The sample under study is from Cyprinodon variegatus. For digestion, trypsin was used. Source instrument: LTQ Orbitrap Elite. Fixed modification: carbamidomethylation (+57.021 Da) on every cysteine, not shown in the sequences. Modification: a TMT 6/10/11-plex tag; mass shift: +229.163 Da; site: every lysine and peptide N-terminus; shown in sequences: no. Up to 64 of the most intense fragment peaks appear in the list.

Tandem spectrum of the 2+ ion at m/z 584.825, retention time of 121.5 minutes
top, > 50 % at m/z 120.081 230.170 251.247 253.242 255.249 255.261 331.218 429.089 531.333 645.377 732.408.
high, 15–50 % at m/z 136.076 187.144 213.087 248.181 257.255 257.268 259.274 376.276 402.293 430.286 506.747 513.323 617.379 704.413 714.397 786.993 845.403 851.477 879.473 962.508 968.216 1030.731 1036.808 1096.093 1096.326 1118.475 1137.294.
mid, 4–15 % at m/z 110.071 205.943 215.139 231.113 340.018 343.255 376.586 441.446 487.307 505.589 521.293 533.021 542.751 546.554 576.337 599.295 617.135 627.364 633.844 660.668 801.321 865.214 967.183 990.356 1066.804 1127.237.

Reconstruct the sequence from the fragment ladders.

A precursor at m/z 584.825 with charge 2+ means a neutral mass of 1167.635 Da.

Starting from a proton (1.007), the b series reads from the N-terminus:
b1 331.218: +330.211 = T with the terminal +229.16
b2 430.286: +99.068 = V
b3 531.333: +101.047 = T
b4 645.377: +114.044 = N
b5 732.408: +87.031 = S
b6 879.473: +147.065 = F
Mass difference, last b ion to MH+ minus H2O: 271.16 = a stretch of undetermined residues

Putting the steps together: TVTNSF<271.16>. This is not a full sequence.

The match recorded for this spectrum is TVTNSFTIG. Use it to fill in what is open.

Gap 271.16 -> TIG (271.153)
Its calculated mass is 1167.634 Da, and the precursor gives 1167.635.

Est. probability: 98%
Annotation: 120.081: imm. F, 230.170: intact tag, 331.218: b1, 402.293: a2, 430.286: b2, 513.323: b3-18, 531.333: b3, 617.379: a4, 627.364: b4-18, 645.377: b4, 704.413: a5, 714.397: b5-18, 732.408: b5, 851.477: a6, 879.473: b6, 962.508: b7-18